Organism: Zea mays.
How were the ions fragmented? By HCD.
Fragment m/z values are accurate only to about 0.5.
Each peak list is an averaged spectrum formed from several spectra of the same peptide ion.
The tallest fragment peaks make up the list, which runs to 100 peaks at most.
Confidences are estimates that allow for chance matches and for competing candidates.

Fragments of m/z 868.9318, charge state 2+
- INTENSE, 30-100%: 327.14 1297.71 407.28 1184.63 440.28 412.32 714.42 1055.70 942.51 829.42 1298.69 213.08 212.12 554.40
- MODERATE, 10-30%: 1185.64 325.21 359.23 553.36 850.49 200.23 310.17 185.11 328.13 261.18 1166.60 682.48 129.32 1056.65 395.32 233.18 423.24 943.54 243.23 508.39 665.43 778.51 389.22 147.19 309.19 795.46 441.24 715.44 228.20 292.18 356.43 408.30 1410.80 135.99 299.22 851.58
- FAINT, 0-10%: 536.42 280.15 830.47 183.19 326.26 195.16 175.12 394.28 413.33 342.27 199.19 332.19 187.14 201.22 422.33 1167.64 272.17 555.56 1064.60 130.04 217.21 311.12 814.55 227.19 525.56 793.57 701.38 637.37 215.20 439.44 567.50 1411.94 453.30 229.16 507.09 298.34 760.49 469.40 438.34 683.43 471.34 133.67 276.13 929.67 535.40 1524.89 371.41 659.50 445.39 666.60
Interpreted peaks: 147.19 = y1 +K; 407.28 = y3 +PY; 554.40 = y4 +F; 714.42 = y5 +C(+57.02); 829.42 = y6 +D; 942.51 = y7 +I; 1055.70 = y8 +L; 1184.63 = y9 +E; 1297.71 = y10 +I; 1410.80 = y11 +I; 1524.89 = y12 +N; 213.08 = b2 +DP; 327.14 = b3 +N; 440.28 = b4 +I; 553.36 = b5 +I; 682.48 = b6 +E; 795.46 = b7 +L; 292.18 = y2-H2O; 389.22 = y3-H2O; 195.16 = b2-H2O; 309.19 = b3-H2O; 422.33 = b4-H2O; 423.24 = b4-NH3; 535.40 = b5-H2O; 665.43 = b6-NH3; 778.51 = b7-NH3; 185.11 = a2; 299.22 = a3; 412.32 = a4; 310.17 = b3-NH3 or y2; 536.42 = b5-NH3 or y4-H2O; 1166.60 = b10-NH3 or y9-H2O; 135.99 = imm(Y); 408.30 = y3 M+1; 441.24 = b4 M+1; 555.56 = y4 M+1; 666.60 = b6-NH3 M+1; 683.43 = b6 M+1; 715.44 = y5 M+1; 830.47 = y6 M+1; 943.54 = y7 M+1; 1056.65 = y8 M+1; 1185.64 = y9 M+1; 1298.69 = y10 M+1; 1411.94 = y11 M+1
Ranking:
* DPNIIELIDC(+57.02)FPYK	0.99
Molecular formula: C80H121N17O24S
Bond coverage: 11 of 13
Order not fixed by the main ion series: D1-P2, P12-Y13